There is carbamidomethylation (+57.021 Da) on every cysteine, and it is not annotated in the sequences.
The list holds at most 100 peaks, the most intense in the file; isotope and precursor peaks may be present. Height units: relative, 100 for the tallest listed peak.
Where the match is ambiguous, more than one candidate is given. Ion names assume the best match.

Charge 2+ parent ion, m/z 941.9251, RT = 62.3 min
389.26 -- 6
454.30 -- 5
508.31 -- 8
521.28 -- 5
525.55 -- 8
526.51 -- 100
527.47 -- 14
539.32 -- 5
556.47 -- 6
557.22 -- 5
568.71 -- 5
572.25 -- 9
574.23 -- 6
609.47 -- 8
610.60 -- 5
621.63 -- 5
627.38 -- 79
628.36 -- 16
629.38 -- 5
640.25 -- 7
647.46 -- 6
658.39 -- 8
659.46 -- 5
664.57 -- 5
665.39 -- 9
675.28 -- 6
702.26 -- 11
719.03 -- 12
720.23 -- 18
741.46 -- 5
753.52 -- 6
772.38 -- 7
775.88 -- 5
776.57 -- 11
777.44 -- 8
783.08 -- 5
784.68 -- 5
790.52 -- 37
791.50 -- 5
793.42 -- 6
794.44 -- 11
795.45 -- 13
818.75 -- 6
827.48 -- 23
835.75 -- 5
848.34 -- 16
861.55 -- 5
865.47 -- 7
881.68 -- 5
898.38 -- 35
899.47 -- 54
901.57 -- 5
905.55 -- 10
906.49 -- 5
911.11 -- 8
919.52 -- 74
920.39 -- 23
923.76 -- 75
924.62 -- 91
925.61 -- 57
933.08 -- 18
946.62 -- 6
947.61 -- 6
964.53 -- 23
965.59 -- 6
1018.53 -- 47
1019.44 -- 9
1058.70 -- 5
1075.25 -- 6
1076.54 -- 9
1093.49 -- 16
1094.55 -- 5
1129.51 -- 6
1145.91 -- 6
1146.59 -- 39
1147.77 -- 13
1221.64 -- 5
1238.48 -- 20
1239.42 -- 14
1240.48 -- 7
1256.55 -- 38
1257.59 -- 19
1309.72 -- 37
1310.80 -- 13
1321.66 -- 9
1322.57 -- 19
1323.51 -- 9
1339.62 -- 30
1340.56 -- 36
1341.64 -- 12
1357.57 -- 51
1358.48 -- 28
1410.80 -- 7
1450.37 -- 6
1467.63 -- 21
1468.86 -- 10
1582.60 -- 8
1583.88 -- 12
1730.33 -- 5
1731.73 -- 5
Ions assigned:
526.51	y4
627.38	y5
790.52	y6
919.52	y7
1018.53	y8
1146.59	y9
1309.72	y10
1410.80	y11
1467.63	y12
827.48	y14^2
574.23	b6
865.47	b8
964.53	b9
1093.49	b10
1256.55	b11
1357.57	b12
508.31	y4-H2O
609.47	y5-H2O
772.38	y6-H2O
901.57	y7-H2O
1129.51	y9-NH3
720.23	b7-NH3
848.34	b8-NH3
1076.54	b10-NH3
1238.48	b11-H2O
1339.62	b12-H2O
1340.56	b12-NH3
933.08	prec-H2O^2
527.47	y4 13C
628.36	y5 13C
791.50	y6 13C
920.39	y7 13C
965.59	b9 13C
1019.44	y8 13C
1094.55	b10 13C
1147.77	y9 13C
1239.42	b11-H2O 13C
1257.59	b11 13C
1310.80	y10 13C
1341.64	b12-NH3 13C
1358.48	b12 13C
Best candidate: DNADGTYQVEYTPFEK[Label:13C(6)]
Probability correct: 99%
Also possible: -
Modified residues: a heavy SILAC label on K16
Chemical formula: C77[13C]6H117N19O31
Explained intensity: 58%
From protein: Filamin-B (Flnb, Q80X90)
Residues: 1284-1299
Organism: Mus musculus
Neutral mass: 1881.836 Da

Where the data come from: Material from Mus musculus was analysed. Recorded for this sample: strain: TtT/GF; material: cultured cells; silac mix: vehicle (light) and SB431542 TGFβ receptor I inhibitor (heavy); fraction: fraction 1. The peptides result from digestion with trypsin. Data were collected on LTQ Orbitrap. Fragments were measured at unit resolution, so match them within 0.5 m/z.